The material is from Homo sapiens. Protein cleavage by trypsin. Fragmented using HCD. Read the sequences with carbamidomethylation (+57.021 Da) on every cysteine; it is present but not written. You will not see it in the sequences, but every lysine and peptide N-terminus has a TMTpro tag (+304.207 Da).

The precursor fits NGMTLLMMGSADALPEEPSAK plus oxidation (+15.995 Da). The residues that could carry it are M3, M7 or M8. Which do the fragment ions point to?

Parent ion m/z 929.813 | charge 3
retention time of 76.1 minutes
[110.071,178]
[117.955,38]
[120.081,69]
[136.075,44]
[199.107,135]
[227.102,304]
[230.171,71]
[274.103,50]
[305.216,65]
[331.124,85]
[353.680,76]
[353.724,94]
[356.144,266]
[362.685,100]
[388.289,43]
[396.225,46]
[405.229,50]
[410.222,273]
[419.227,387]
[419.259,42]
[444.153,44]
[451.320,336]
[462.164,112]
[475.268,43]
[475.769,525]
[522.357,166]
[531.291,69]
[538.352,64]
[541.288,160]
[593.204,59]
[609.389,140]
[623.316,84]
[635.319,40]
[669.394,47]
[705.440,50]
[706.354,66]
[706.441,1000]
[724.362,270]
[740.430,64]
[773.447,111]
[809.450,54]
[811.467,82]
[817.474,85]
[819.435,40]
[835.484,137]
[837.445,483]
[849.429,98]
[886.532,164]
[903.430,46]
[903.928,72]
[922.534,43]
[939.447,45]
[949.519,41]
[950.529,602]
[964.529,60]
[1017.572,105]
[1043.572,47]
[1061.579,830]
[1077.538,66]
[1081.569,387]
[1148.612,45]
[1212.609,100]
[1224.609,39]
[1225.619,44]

The observation of b4 at 724.362, b5 at 837.445 and b6 at 950.529 is consistent with M3 and inconsistent with M7. With the modification on M3 there is a fit to b5 at 837.445, b6 at 950.529 and b7 at 1081.569; with it on M8 there is not. The modified site is M3, giving NGM(+15.99)TLLMMGSADALPEEPSAK.

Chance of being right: 99%
Fragment ions: y1 (451.320), y2 (522.357), y3 (609.389), y4 (706.441), y4 2+ (353.724), y5 (835.484), y6 (964.529), y7 (1061.579), y7 2+ (531.291), b1 (419.259), b3 (623.316), b4 (724.362), b5 (837.445), b6 (950.529), b7 (1081.569), b8 (1212.609), y5-H2O (817.474), y7-H2O (1043.572), b4-H2O (706.354), b5-CH4SO (773.447), b5-H2O (819.435), b6-CH4SO (886.532), b7-CH4SO (1017.572), b8-CH4SO (1148.612), a5 (809.450), a6 (922.534), int. PE-CO (199.107), int. PE (227.102), int. SAD (274.103), int. GSAD (331.124), int. PEE (356.144), intact tag (305.216)